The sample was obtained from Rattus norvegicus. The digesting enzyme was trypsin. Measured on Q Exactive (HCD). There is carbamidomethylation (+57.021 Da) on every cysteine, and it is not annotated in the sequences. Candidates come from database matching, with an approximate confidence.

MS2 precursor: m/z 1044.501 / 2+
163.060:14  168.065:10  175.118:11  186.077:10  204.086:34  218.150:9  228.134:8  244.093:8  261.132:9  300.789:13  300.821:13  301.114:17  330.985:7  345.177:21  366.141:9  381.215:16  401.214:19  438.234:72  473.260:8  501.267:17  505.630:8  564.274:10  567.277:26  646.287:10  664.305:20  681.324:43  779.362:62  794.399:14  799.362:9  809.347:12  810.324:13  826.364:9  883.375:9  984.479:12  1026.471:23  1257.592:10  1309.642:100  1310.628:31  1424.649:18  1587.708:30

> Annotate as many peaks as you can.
{"y1": 175.12, "y3": 401.21, "y4": 564.27, "y7": 984.48, "y10": 1309.64, "y11": 1424.65, "b3": 345.18, "b5": 501.27, "b7": 779.36}

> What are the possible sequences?
1. KTDGVYDPVEYEKYPER, probability 99%

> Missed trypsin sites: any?
2; cleavage was missed after K1 and K13.

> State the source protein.
Alpha-aminoadipic semialdehyde synthase, mitochondrial (Aass, A2VCW9), residues 274 to 290.